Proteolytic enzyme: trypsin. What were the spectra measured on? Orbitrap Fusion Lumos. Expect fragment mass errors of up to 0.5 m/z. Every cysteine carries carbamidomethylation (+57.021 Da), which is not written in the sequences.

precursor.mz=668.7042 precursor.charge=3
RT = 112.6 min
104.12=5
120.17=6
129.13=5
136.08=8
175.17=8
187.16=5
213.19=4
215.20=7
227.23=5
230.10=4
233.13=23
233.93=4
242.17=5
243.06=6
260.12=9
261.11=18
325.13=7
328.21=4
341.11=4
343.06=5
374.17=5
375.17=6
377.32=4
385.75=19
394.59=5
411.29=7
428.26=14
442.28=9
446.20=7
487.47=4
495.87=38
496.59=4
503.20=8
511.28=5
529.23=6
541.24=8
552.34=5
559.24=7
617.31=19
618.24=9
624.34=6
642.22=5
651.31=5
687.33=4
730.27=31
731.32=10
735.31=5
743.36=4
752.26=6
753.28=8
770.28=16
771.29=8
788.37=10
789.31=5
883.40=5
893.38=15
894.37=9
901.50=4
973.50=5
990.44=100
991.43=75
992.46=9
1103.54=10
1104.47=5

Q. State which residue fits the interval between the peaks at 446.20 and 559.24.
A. That is a gap of 113.04, so it matches leucine or isoleucine (L/I) (residue mass 113.08).

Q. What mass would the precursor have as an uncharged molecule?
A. Applying (m/z − 1.00728) × 3 yields 2003.091 Da.

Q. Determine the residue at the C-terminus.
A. Arginine, i.e. R.

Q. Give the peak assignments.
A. 175.17 -> y1 | 375.17 -> y3 | 503.20 -> y4 | 617.31 -> y5 | 730.27 -> y6 | 893.38 -> y7 | 990.44 -> y8 | 495.87 -> y8^2 | 1103.54 -> y9 | 552.34 -> y9^2 | 260.12 -> b2 | 446.20 -> b4 | 559.24 -> b5 | 687.33 -> b6 | 788.37 -> b7 | 901.50 -> b8 | 541.24 -> b5-H2O | 770.28 -> b7-H2O | 883.40 -> b8-H2O | 442.28 -> b8-H2O^2 | 136.08 -> Imm-Y | 618.24 -> y5+i | 731.32 -> y6+i | 789.31 -> b7+i | 894.37 -> y7+i | 991.43 -> y8+i | 1104.47 -> y9+i

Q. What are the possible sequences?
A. MQSVLQTLLPYLNQSLR
Probability: 99%

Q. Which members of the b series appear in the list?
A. b2, b4, b5, b6, b7 and b8.

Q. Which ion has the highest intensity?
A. The peak at m/z 990.44 is y8: the last 8 residues (PYLNQSLR), charge 1+.

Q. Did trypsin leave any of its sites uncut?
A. Missed sites: 0.

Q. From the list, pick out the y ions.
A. y1, y3, y4, y5, y6, y7, y8 and y9.